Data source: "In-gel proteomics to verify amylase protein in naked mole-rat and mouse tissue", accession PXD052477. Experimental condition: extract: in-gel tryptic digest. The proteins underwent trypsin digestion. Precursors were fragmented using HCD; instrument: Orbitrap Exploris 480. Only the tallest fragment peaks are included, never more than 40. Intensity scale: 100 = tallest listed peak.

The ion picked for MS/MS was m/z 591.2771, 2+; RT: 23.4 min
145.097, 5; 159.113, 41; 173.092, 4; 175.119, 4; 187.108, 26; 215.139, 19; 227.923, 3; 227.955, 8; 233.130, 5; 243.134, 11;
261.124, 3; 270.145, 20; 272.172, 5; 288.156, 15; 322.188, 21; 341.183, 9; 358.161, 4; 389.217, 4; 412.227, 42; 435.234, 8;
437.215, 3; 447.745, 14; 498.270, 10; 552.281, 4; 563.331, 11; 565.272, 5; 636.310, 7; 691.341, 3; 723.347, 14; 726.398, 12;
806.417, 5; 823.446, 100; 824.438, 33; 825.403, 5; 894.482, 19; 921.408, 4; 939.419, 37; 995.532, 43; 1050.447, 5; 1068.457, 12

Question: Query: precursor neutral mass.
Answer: Applying (m/z − 1.00728) × 2 yields 1180.540 Da.

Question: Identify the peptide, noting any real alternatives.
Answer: LEDTSAQDFR - confident, 99%

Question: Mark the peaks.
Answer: 175.119 (y1); 215.139 (a2); 243.134 (b2); 322.188 (y2); 358.161 (b3); 437.215 (y3); 565.272 (y4); 636.310 (y5); 723.347 (y6); 921.408 (y8-H2O); 939.419 (y8); 1050.447 (y9-H2O); 1068.457 (y9)

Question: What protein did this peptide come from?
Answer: Pleckstrin homology domain-containing family A member 4 isoform X1 (Plekha4, A0AAX6RY56, Heterocephalus glaber), residues 827 to 836 (not unique: other genes encoding it, 1).